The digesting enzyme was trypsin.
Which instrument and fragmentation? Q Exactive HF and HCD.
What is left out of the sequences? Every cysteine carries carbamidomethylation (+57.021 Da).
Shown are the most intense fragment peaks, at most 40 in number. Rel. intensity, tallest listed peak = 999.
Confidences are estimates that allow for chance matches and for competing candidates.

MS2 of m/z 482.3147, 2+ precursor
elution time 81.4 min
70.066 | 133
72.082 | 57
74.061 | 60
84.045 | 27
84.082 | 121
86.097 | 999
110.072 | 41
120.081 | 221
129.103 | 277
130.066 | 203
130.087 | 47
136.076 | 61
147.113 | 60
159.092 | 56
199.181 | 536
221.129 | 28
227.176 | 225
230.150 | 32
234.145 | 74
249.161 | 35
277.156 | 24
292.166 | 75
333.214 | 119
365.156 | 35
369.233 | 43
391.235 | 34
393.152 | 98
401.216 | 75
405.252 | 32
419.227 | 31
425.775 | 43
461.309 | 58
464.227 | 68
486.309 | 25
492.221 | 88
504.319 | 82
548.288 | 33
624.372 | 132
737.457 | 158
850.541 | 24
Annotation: 72.08 [imm(V)]; 84.08 [imm(K-NH3)]; 86.10 [imm(L/I)]; 129.10 [y1-H2O]; 130.09 [y1-NH3]; 136.08 [imm(Y)]; 147.11 [y1]; 199.18 [a2]; 227.18 [b2]; 234.15 [y2]; 249.16 [int. IY-CO]; 277.16 [int. IY]; 292.17 [int. YK]; 333.21 [y3]; 369.23 [y6^2]; 391.24 [int. YKV]; 405.25 [int. IYK]; 425.78 [y7^2]; 461.31 [y4]; 504.32 [int. IYKV]; 624.37 [y5]; 737.46 [y6]; 850.54 [y7]
Proposed peptides:
* LLIYKVSK | almost certain
Monoisotopic mass: 962.6165 Da
Explained intensity: 73%
Residues the ladder does not order: none